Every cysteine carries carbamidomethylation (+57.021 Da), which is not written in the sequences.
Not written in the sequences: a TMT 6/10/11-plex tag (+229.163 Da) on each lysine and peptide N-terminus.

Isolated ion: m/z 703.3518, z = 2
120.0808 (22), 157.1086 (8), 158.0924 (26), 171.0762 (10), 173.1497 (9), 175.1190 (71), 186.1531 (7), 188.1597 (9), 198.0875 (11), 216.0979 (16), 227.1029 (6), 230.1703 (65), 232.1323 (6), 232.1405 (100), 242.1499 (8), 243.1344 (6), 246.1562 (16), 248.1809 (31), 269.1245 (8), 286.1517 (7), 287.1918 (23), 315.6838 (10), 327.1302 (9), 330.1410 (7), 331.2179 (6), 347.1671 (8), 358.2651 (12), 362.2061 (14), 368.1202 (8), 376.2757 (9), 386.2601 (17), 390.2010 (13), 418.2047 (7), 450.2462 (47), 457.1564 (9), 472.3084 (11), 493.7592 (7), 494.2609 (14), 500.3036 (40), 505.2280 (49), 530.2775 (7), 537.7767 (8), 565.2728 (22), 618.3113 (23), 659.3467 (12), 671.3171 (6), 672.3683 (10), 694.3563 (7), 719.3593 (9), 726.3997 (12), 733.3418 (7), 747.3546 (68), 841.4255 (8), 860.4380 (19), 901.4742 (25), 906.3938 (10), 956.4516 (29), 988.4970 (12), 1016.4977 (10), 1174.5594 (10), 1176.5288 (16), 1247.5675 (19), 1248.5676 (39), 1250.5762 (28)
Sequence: GVNPEDDFQR
Reliability: confident
Lower-ranked matches: none in contention
Modified residues: only the fixed ones
Molecular formula: C57[13C]4H93N16[15N]O21
Calculated monoisotopic mass: 1404.6836 Da
Bond coverage: 7 of 9
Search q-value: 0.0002
Observed mass: 1404.689 Da
Residues the ladder does not order: P4-E5, F8-Q9
Labelled peaks: 120.0808 (Imm-F), 157.1086 (y1-H2O), 158.0924 (y1-NH3), 175.1190 (y1), 230.1703 (tag ion), 286.1517 (y2-NH3), 287.1918 (b1), 358.2651 (a2), 386.2601 (b2), 450.2462 (y3), 457.1564 (int. PEDD), 472.3084 (a3), 500.3036 (b3), 565.2728 (y4), 726.3997 (b5), 841.4255 (b6), 906.3938 (y7), 956.4516 (b7)

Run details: Sample source (organism): Mus musculus. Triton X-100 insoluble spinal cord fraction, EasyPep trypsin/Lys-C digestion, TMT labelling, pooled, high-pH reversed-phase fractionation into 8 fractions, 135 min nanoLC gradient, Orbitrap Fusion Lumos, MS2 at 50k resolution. Experimental condition: material: spinal cord, Triton X-100 insoluble fraction; extract: 0.5% Triton X-100 insoluble fraction. Enzyme: trypsin. Acquired on Orbitrap Fusion Lumos.